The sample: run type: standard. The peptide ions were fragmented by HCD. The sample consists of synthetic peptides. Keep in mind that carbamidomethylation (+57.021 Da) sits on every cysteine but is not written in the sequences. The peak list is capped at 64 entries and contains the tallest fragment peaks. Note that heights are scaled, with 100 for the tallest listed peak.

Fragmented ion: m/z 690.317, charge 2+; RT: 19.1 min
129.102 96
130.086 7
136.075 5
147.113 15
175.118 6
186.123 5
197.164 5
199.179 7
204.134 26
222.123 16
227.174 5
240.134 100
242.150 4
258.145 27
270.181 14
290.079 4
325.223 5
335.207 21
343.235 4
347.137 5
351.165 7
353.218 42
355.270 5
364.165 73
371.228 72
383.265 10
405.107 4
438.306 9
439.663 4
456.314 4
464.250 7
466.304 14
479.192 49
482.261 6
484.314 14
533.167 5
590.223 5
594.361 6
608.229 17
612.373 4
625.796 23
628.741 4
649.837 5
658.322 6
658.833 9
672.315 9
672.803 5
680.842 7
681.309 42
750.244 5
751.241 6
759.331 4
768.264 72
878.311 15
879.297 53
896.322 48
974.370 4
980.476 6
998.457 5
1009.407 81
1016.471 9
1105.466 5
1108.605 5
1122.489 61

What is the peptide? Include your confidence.
1. EKLLQCEDCGK (prob. 0.99)

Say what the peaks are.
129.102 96 y1-H2O
130.086 7 y1-NH3
136.075 5 unassigned
147.113 15 y1
175.118 6 unassigned
186.123 5 y2-H2O
197.164 5 unassigned
199.179 7 internal LL-CO
204.134 26 y2
222.123 16 unassigned
227.174 5 internal LL
240.134 100 b2-H2O
242.150 4 internal LQ
258.145 27 b2
270.181 14 unassigned
290.079 4 internal CE
325.223 5 unassigned
335.207 21 unassigned
343.235 4 a3
347.137 5 y3-NH3
351.165 7 unassigned
353.218 42 b3-H2O
355.270 5 internal KLL
364.165 73 y3
371.228 72 b3
383.265 10 unassigned
405.107 4 internal CED
438.306 9 unassigned
439.663 4 y7-H2O++
456.314 4 a4
464.250 7 unassigned
466.304 14 b4-H2O
479.192 49 y4
482.261 6 unassigned
484.314 14 b4
533.167 5 internal QCED
590.223 5 y5-H2O
594.361 6 b5-H2O
608.229 17 y5
612.373 4 b5
625.796 23 y10++
628.741 4 unassigned
649.837 5 unassigned
658.322 6 unassigned
658.833 9 unassigned
672.315 9 unassigned
672.803 5 unassigned
680.842 7 unassigned
681.309 42 parent-H2O++
750.244 5 unassigned
751.241 6 y6-NH3
759.331 4 unassigned
768.264 72 y6
878.311 15 y7-H2O
879.297 53 y7-NH3
896.322 48 y7
974.370 4 unassigned
980.476 6 unassigned
998.457 5 b8-H2O
1009.407 81 y8
1016.471 9 b8
1105.466 5 y9-NH3
1108.605 5 unassigned
1122.489 61 y9

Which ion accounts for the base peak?
The ion b2-H2O gives the peak at m/z 240.134; it corresponds to the first 2 residues (EK), charge 1+ after loss of water.

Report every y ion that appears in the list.
y1, y2, y3, y4, y5, y6, y7, y8, y9 and y10.